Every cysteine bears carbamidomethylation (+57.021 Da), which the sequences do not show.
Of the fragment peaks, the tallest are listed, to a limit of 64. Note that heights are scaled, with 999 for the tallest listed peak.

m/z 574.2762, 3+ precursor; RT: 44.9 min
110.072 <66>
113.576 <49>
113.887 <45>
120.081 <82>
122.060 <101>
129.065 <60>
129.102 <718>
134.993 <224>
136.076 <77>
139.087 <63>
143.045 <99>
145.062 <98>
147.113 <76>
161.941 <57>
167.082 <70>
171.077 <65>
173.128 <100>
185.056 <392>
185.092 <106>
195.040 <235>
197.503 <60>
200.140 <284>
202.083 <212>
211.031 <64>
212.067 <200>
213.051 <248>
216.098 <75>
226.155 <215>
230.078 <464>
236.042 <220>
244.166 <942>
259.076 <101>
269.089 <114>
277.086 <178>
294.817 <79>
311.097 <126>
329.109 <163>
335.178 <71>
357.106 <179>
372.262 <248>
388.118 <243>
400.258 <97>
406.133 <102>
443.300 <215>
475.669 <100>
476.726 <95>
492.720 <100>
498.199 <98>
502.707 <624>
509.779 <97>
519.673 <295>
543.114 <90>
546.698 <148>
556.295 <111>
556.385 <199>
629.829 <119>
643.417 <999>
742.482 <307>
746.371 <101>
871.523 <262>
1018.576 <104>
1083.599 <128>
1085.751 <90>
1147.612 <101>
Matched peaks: 643.42 is y6; 244.17 is y2; 129.10 is y1-H2O; 230.08 is b2; 742.48 is y7; 200.14 is AK internal; 871.52 is y8; 213.05 is b2-NH3; 372.26 is y3; 443.30 is y4; 226.16 is y2-H2O; 202.08 is a2; 212.07 is b2-H2O; 556.39 is y5; 357.11 is b4-NH3; 277.09 is EM[+15.9949] internal; 629.83 is y11-H2O++; 1018.58 is y9; 1147.61 is y10; 259.08 is EM[+15.9949]-H2O internal; 746.37 is y14++; 145.06 is SG internal; 400.26 is SLAK internal; 509.78 is y9++; 147.11 is y1; 216.10 is SGA internal; 129.07 is GA internal
Peptide: DNSGAEEM[+15.9949]EVSLAKPK
Estimated confidence: 99%
Mods: oxidation on M8 | Molecular formula: C70H117N19O29S | Theoretical neutral mass: 1719.7985 Da | Intensity explained: 58% | Backbone bonds with an ion: 11 of 15 | Measured neutral mass: 1719.807 Da | Residues whose order the peaks leave open: D1-N2, S3-E6

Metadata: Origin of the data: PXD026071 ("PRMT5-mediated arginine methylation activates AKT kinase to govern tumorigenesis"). The sample was sourced from Homo sapiens. Conditions of this sample: strain: HEK293T; material: cells; genotype: HA-AKT1 overexpression; time: 48 h post transfection; extract: HA immunoprecipitation, AKT1 gel band. Protease used: trypsin. Data were collected with HCD fragmentation on Orbitrap Fusion Lumos.